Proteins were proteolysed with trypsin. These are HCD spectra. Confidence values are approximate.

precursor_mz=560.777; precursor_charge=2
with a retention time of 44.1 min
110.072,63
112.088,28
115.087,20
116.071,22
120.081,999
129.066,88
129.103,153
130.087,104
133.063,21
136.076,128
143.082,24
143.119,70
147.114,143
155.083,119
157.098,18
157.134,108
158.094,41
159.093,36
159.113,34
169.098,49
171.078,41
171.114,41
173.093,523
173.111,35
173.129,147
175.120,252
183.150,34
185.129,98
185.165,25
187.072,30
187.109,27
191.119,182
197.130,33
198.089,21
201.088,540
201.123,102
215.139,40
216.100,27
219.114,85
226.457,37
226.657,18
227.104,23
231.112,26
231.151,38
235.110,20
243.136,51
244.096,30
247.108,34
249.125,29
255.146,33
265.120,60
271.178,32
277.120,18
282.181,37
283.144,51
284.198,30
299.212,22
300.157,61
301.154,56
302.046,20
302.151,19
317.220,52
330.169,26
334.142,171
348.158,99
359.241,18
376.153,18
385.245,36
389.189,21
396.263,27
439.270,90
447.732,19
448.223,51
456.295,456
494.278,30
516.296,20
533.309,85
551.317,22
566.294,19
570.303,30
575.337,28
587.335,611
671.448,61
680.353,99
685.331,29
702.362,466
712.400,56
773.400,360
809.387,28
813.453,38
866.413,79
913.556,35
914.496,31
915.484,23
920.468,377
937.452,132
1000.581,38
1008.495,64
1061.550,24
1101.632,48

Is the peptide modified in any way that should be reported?
Negative.

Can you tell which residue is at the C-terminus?
Arginine, written R.

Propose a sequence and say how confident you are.
AEFADMPALR - 99%

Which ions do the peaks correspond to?
m/z 112.088: imm R-NH3
m/z 120.081: imm F
m/z 157.134: internal AL-CO
m/z 158.094: y1-NH3
m/z 169.098: internal PA
m/z 173.093: a2
m/z 175.120: y1
m/z 185.129: internal AL
m/z 187.072: internal AD
m/z 191.119: internal FA-CO
m/z 201.088: b2
m/z 219.114: internal FA
m/z 249.125: internal EF-CO
m/z 271.178: y2-NH3
m/z 277.120: internal EF
m/z 282.181: internal PAL
m/z 334.142: internal FAD
m/z 348.158: b3
m/z 359.241: y3
m/z 439.270: y4-NH3
m/z 456.295: y4
m/z 570.303: y5-NH3
m/z 587.335: y5
m/z 685.331: y6-NH3
m/z 702.362: y6
m/z 773.400: y7
m/z 920.468: y8

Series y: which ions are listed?
y1, y3, y4, y5, y6, y7 and y8.

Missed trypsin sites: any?
No missed cleavages.

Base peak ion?
m/z 120.081 is labelled imm F, which refers to the immonium ion of phenylalanine.

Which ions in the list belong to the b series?
b2 and b3.